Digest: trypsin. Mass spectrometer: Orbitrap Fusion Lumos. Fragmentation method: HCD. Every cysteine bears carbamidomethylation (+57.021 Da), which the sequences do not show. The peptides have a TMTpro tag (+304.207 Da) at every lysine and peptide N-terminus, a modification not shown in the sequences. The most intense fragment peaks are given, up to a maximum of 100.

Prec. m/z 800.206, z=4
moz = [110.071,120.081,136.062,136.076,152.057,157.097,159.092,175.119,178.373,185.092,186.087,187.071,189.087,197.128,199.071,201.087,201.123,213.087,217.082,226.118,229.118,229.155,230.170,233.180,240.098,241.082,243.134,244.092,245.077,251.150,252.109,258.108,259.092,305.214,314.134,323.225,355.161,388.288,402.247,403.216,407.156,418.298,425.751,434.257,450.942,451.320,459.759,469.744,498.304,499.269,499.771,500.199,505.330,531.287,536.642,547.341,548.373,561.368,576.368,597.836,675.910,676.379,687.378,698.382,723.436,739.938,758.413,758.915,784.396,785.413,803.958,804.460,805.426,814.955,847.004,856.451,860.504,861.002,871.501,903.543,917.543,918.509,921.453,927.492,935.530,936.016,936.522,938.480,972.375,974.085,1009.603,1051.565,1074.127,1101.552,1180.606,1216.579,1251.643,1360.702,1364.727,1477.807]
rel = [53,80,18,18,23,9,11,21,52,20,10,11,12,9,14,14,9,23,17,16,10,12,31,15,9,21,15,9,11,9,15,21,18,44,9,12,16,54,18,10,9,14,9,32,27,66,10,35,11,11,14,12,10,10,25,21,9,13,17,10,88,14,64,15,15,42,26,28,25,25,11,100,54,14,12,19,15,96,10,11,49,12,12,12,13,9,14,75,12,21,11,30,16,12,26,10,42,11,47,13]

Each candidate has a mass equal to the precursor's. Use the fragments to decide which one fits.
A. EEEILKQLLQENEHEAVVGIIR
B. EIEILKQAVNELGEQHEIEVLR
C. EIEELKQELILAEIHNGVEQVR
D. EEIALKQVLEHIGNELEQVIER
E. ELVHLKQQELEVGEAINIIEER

C

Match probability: 0.99
Annotated peaks:
804.460  b8^2
861.002  b9^2
675.910  b6^2
938.480  y8
687.378  y6
805.426  b4
110.071  immonium H
917.543  b10^2
1364.727  y12
305.214  whole tag
1251.643  y11
739.938  b7^2
469.744  y8^2
434.257  b1
1051.565  y9
1180.606  y10
784.396  y7-NH3
974.085  b11^2
175.119  y1
258.108  internal-QE
241.082  internal-EE-H2O
547.341  b2
402.247  y3
259.092  internal-EE
1074.127  b13^2
243.134  internal-IE
252.109  internal-HN
676.379  b3
201.087  internal-AE
1477.807  y13
561.368  internal-KQ
918.509  b5
921.453  y8-NH3
1009.603  b12^2
229.118  internal-VE
531.287  y4
201.123  internal-VE-CO
157.097  internal-GV
240.098  internal-QE-H2O
251.150  internal-IH